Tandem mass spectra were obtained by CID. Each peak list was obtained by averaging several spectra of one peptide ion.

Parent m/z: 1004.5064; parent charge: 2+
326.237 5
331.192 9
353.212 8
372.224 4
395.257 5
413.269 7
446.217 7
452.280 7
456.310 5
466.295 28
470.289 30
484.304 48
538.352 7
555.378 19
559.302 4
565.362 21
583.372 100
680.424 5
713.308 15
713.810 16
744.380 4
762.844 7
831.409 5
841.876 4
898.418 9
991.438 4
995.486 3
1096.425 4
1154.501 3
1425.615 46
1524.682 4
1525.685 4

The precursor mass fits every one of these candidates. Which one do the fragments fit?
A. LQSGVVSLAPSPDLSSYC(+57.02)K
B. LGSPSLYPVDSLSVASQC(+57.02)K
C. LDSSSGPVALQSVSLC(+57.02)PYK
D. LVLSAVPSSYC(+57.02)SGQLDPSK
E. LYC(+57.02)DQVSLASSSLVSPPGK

Choice D, LVLSAVPSSYC(+57.02)SGQLDPSK. Matched fragment ions of the b and y series: 0 for A, 0 for B, 0 for C, 18 for D and 0 for E.

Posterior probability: 99%
Identified fragments:
y3	331.19
y4	446.22
y5	559.30
y7	744.38
y8	831.41
y9	991.44
y10	1154.50
y13	1425.62
y13 2+	713.31
y14	1524.68
y14 2+	762.84
y16 2+	841.88
y17 2+	898.42
b3	326.24
b4	413.27
b5	484.30
b6	583.37
b7	680.42
b4-H2O	395.26
b5-H2O	466.30
b6-H2O	565.36
a5	456.31
a6	555.38
p-H2O 2+	995.49
y13 2+ iso1	713.81
y14 iso1	1525.69